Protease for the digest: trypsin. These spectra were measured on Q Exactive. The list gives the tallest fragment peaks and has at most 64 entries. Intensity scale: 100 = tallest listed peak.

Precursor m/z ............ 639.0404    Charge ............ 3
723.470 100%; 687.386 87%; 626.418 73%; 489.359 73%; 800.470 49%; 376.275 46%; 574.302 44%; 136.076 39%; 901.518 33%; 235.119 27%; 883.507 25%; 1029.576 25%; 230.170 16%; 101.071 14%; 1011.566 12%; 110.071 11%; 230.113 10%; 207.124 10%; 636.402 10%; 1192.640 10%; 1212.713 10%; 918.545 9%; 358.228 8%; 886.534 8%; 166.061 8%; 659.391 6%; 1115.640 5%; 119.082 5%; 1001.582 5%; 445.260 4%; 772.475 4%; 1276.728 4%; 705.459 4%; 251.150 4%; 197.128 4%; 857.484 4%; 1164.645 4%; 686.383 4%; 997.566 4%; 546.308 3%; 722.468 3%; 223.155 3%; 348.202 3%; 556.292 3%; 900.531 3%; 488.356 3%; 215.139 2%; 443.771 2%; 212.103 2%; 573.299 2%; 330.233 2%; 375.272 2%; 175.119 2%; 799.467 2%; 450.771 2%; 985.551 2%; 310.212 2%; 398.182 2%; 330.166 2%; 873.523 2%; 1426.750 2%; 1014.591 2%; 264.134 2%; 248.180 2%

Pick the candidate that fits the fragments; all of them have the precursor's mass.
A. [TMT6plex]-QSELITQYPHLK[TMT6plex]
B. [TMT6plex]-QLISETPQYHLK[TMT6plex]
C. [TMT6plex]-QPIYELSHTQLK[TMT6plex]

Choice A ([TMT6plex]-QSELITQYPHLK[TMT6plex]). Matched fragment ions of the b and y series: 17 for A, 9 for B and 4 for C.

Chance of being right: 0.99
Peak annotations: 101.071 [Imm-Q], 110.071 [Imm-H], 136.076 [Imm-Y], 197.128 [IT-H2O internal], 207.124 [PH-CO internal], 212.103 [TQ-H2O internal], 215.139 [IT internal], 223.155 [HL-CO internal], 230.113 [TQ internal], 230.170 [tag ion], 235.119 [PH internal], 251.150 [HL internal], 330.166 [SEL internal], 330.233 [a1], 348.202 [PHL internal], 358.228 [b1], 376.275 [y1], 398.182 [YPH internal], 443.771 [y5++], 445.260 [b2], 489.359 [y2], 546.308 [a3], 556.292 [b3-H2O], 574.302 [b3], 626.418 [y3], 659.391 [a4], 687.386 [b4], 705.459 [y4-H2O], 723.470 [y4], 772.475 [a5], 800.470 [b5], 873.523 [a6], 883.507 [b6-H2O], 886.534 [y5], 901.518 [b6], 997.566 [y6-NH3], 1001.582 [a7], 1011.566 [b7-H2O], 1014.591 [y6], 1029.576 [b7], 1115.640 [y7], 1164.645 [a8], 1192.640 [b8], 1426.750 [b10]